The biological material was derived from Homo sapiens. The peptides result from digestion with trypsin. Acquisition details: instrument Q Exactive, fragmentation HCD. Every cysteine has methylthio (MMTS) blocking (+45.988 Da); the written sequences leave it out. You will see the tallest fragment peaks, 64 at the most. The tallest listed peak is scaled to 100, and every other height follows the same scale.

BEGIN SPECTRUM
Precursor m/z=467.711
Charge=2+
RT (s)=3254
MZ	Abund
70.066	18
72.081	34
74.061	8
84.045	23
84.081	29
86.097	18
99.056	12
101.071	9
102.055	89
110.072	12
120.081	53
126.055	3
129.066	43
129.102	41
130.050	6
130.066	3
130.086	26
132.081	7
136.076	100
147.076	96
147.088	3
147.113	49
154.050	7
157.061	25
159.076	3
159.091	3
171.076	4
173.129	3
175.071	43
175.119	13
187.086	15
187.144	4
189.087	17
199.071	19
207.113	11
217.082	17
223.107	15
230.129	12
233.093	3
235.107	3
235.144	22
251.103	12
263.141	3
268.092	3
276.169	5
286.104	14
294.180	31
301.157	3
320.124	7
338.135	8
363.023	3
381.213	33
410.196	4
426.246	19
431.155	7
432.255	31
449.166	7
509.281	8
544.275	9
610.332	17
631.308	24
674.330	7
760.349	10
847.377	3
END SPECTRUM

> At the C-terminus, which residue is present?
K, that is, lysine.

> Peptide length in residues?
8 residues in total.

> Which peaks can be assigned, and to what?
136.076,immonium Y
147.076,a2
102.055,immonium E
120.081,immonium F
147.113,y1
175.071,b2
129.102,y1-H2O
381.213,y3
294.180,y2
84.081,immonium K-NH3
130.086,y1-NH3
157.061,b2-H2O
631.308,y5
84.045,immonium E-H2O
199.071,SE-H2O internal
189.087,SE-CO internal
217.082,SE internal
223.107,SY-CO internal
286.104,b3-H2O
251.103,SY internal
207.113,SF-CO internal
760.349,y6
544.275,y4
338.135,SYS internal
320.124,SYS-H2O internal
276.169,y2-H2O
847.377,y7
233.093,SY-H2O internal
235.107,SF internal

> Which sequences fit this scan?
SSESYSFK
How sure: 99%

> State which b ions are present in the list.
b2.